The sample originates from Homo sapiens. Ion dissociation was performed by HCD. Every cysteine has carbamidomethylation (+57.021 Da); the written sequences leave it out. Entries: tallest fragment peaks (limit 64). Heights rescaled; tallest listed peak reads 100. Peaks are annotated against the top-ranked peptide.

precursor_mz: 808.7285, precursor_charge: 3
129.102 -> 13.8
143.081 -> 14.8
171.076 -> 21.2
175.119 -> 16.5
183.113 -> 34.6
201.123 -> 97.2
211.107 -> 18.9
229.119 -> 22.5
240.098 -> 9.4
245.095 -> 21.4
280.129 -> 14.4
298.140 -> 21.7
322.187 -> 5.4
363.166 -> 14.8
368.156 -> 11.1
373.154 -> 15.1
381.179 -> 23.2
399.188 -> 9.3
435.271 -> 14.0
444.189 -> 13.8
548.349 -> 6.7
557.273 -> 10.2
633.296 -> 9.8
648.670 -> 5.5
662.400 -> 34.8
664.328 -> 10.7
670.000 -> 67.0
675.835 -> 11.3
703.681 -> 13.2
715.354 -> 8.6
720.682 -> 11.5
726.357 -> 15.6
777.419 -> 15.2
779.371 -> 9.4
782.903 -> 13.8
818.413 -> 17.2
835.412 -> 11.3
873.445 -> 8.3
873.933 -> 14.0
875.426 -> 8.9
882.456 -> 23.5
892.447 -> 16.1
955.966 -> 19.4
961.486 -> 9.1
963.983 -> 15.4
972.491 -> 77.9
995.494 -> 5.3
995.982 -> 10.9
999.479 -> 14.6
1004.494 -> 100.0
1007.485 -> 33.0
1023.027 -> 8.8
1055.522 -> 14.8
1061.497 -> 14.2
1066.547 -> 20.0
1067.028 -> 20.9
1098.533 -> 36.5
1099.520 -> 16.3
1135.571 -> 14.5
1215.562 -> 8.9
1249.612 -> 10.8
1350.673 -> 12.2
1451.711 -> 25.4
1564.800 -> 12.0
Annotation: 175.12 = y1 | 201.12 = a2 | 211.11 = b2-H2O | 229.12 = b2 | 245.10 = internal PM[Oxidation] | 298.14 = b3-H2O | 322.19 = y2 | 373.15 = internal PM[Oxidation]Q | 399.19 = b4-H2O | 435.27 = y3 | 444.19 = internal PM[Oxidation]QA | 548.35 = y4 | 557.27 = internal PM[Oxidation]QAL | 662.40 = y5 | 675.84 = y11^2+ | 703.68 = y18^3+ | 726.36 = y12^2+ | 777.42 = y6 | 782.90 = y13^2+ | 818.41 = y14^2+ | 873.45 = y15-H2O^2+ | 873.93 = y15-NH3^2+ | 875.43 = y7-NH3 | 882.46 = y15^2+ | 892.45 = y7 | 955.97 = y16^2+ | 972.49 = y17-CH4SO^2+ | 995.49 = y17-H2O^2+ | 995.98 = y17-NH3^2+ | 1004.49 = y17^2+ | 1007.49 = y8 | 1098.53 = y19^2+ | 1135.57 = y9 | 1249.61 = y10 | 1350.67 = y11 | 1451.71 = y12 | 1564.80 = y13
Possible identities:
* EVSTPM[Oxidation]QALTTNKDDDNILFR | 99%
PTMs: oxidation on M6
Elemental formula: C102H166N28O38S
Monoisotopic mass: 2423.1639 Da
Precursor error: -0.1 ppm
Matched intensity: 65%
Bonds covered: 19 of 20
Source protein: Interleukin-6 receptor subunit alpha (IL6R, P08887)
Residues: 326-346
Taxon: Homo sapiens
Precursor neutral mass: 2423.164 Da
Order not shown by the fragments: E1-V2